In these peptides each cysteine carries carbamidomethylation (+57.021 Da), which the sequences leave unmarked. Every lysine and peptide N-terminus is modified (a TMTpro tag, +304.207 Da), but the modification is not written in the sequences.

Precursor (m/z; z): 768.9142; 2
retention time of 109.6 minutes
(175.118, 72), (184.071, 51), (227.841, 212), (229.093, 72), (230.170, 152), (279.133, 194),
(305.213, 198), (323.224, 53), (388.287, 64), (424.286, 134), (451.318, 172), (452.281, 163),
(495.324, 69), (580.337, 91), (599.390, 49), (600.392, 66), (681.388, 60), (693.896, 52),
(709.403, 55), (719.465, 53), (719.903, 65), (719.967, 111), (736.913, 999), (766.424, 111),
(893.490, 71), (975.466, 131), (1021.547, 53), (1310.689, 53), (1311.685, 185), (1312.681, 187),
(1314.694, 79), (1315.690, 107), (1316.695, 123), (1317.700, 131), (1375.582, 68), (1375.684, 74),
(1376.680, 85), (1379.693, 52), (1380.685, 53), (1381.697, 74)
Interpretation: FQTM(ox)EEK (confidence 90%)
Modified residues: oxidation on M4; Molecular formula: C55[13C]14H111N11[15N]4O21S; Calculated monoisotopic mass: 1535.8151 Da; Share of listed intensity explained: 41%; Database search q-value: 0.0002; Order not fixed by the main ion series: none
Annotated peaks:
451.318  y1
709.403  y3
452.281  b1
580.337  b2
681.388  b3
893.490  y5-CH4SO
1021.547  y6-CH4SO
424.286  a1
736.913  prec-CH4SO^2
305.213  intact tag

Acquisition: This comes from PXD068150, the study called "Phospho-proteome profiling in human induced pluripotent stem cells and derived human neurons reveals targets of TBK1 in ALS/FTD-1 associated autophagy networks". Organism of origin: Homo sapiens. The study identifies TBK1 phosphorylation targets linked to ALS/FTD by comparing isogenic induced pluripotent stem cell lines with different TBK1 genotypes, both as proliferating stem cells and as induced excitatory neurons. Samples were multiplexed with TMTpro 18-plex labels and analysed by phosphoproteomics normalised to protein abundance. Proteolysis: trypsin. Ion dissociation was performed by HCD.